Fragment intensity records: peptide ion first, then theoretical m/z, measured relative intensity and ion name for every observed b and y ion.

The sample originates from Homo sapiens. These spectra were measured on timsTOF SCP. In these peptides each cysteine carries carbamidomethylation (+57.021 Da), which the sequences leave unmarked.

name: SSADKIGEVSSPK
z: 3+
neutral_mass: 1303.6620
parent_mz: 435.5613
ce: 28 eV
m/z | Abund | label
244.166 | 3105 | y2
331.198 | 3894 | y3
361.135 | 2842 | b4
418.230 | 9053 | y4
472.774 | 7842 | y9 2+
489.230 | 5156 | b5
517.298 | 3843 | y5
530.288 | 6421 | y10 2+
565.806 | 4421 | y11 2+
602.314 | 3789 | b6
609.322 | 6421 | y12 2+
646.341 | 2316 | y6
703.362 | 10000 | y7
788.378 | 4316 | b8
816.446 | 2947 | y8
944.541 | 3684 | y9
974.479 | 2106 | b10

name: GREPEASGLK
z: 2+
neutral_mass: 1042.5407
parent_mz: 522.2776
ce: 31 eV
m/z | Abund | label
260.197 | 2720 | y2
317.218 | 9634 | y3
343.172 | 7280 | b3
475.287 | 5737 | y5
569.268 | 5439 | b5
640.305 | 3457 | b6
701.383 | 4707 | y7
727.337 | 3235 | b7
784.358 | 10000 | b8
830.425 | 5220 | y8
897.442 | 3823 | b9

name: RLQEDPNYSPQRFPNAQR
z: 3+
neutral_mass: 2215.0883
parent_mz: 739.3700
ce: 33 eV
m/z | Abund | label
374.215 | 2139 | y3
642.321 | 2747 | b5
732.379 | 1272 | y6
739.368 | 10000 | y12 2+
739.373 | 8872 | b6
787.895 | 3093 | y13 2+
853.416 | 2803 | b7

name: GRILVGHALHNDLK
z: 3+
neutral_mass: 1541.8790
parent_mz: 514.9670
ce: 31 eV
m/z | Abund | label
367.227 | 10000 | b7 2+
440.298 | 6099 | b4
527.817 | 4087 | b10 2+
539.366 | 6162 | b5
596.388 | 4341 | b6
626.326 | 3774 | y5
739.410 | 5156 | y6
917.568 | 3711 | b9

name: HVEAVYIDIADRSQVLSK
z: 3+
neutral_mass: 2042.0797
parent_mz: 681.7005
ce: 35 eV
m/z | Abund | label
234.145 | 539 | y2
237.135 | 10000 | b2
347.229 | 3293 | y3
366.177 | 5088 | b3
409.248 | 4971 | y7 2+
437.214 | 3892 | b4
446.297 | 3652 | y4
536.283 | 1257 | b5
558.822 | 5088 | y10 2+
574.356 | 3533 | y5
616.336 | 3772 | y11 2+
661.388 | 7666 | y6
699.346 | 5449 | b6
735.373 | 7363 | b13 2+
754.409 | 4612 | y13 2+
799.402 | 1078 | b14 2+
812.430 | 5269 | b7
817.489 | 3054 | y7
839.462 | 3713 | y15 2+
848.936 | 6108 | b15 2+
903.983 | 4192 | y16 2+
905.478 | 7847 | b16 2+
927.457 | 2576 | b8
932.516 | 4370 | y8
948.994 | 5986 | b17 2+
953.518 | 8984 | y17 2+
1003.553 | 4790 | y9
1226.605 | 2695 | b11

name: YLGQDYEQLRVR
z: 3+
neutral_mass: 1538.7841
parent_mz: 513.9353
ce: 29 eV
m/z | Abund | label
334.176 | 1666 | b3
462.235 | 2815 | b4
482.272 | 1840 | y7 2+
539.786 | 1494 | y8 2+
543.373 | 1810 | y4
603.815 | 3047 | y9 2+
632.326 | 10000 | y10 2+
633.809 | 1293 | b10 2+
688.868 | 2213 | y11 2+

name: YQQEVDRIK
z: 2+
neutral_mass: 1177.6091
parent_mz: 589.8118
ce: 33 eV
m/z | Abund | label
292.129 | 4802 | b2
416.298 | 6440 | y3
420.188 | 5029 | b3
531.325 | 3389 | y4
549.230 | 5762 | b4
630.393 | 9775 | y5
648.299 | 6328 | b5
759.436 | 10000 | y6
763.326 | 2542 | b6
887.495 | 6665 | y7
919.427 | 1187 | b7
1015.553 | 1187 | y8
1032.511 | 3503 | b8

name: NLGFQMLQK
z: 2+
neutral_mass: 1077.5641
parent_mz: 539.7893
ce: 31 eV
m/z | Abund | label
228.134 | 7012 | b2
275.171 | 1957 | y2
285.156 | 9023 | b3
388.255 | 3586 | y3
519.296 | 9458 | y4
560.283 | 2391 | b5
647.354 | 4512 | y5
691.323 | 3914 | b6
794.423 | 10000 | y6
851.444 | 5815 | y7
964.528 | 3640 | y8